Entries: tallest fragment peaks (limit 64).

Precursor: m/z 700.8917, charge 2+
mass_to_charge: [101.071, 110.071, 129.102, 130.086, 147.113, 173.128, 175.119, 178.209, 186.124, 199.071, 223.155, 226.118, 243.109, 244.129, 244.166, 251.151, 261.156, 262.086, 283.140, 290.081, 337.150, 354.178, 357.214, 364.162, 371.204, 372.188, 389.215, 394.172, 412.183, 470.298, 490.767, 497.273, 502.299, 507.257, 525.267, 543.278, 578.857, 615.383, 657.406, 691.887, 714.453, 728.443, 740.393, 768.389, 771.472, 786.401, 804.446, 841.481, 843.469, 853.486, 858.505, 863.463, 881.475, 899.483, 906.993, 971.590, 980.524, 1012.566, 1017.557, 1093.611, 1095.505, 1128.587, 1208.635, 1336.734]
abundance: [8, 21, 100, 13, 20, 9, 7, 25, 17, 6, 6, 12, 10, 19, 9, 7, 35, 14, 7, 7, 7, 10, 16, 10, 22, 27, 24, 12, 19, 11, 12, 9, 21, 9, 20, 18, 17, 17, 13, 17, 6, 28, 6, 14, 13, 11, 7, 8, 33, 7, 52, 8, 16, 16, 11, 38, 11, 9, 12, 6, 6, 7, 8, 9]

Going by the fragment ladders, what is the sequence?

The precursor is at m/z 700.8917, its charge is 2+, and its neutral mass is 1399.769 Da.

y ions in order from the C-terminus, measured from water plus a proton (19.018):
y1 147.113: +128.095 = K
y2 261.156: +114.043 = N
y3 389.215: +128.059 = Q
y4 502.299: +113.084 = L/I
y5 615.383: +113.084 = L/I
y6 714.453: +99.070 = V
y7 771.472: +57.019 = G
y8 858.505: +87.033 = S
y9 971.590: +113.085 = L/I
Between the last y ion and the whole peptide (MH+): 429.19 = a stretch of undetermined residues

From a start of one proton (1.007), the b ions read from the N-terminal end:
b(n) 543.278: +542.271 = a stretch of undetermined residues
b(n) 786.401: +243.123 = a gap (could be D + K, or R + S, in either order)
b(n) 899.483: +113.082 = L/I
b(n) 1012.566: +113.083 = L/I
How far from the last b ion to MH+ minus water? 370.20 = a stretch of undetermined residues

These singly charged ions give only part of the sequence: <gap 429.19>LSGVLLQNK. Mass does not tell L from I, so L stands for either.

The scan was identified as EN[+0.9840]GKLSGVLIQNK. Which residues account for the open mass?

429.19 Da is EN[+0.9840]GK, whose residues add up to 429.186.
Whole peptide: calculated 1399.767 Da, measured 1399.769.

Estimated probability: 0.99
Matched peaks: 101.071 [Imm-Q] | 129.102 [y1-18] | 130.086 [y1-17] | 147.113 [y1] | 186.124 [int(GK)] | 243.109 [int(QN)] | 244.129 [y2-17] | 261.156 [y2] | 357.214 [int(LSGV)] | 371.204 [y3-18] | 372.188 [y3-17] | 389.215 [y3] | 412.183 [b4-18] | 502.299 [y4] | 525.267 [b5-18] | 543.278 [b5] | 578.857 [y11^2] | 615.383 [y5] | 691.887 [precursor-18^2] | 714.453 [y6] | 768.389 [b8-18] | 771.472 [y7] | 786.401 [b8] | 841.481 [y8-17] | 858.505 [y8] | 881.475 [b9-18] | 899.483 [b9] | 971.590 [y9] | 1012.566 [b10]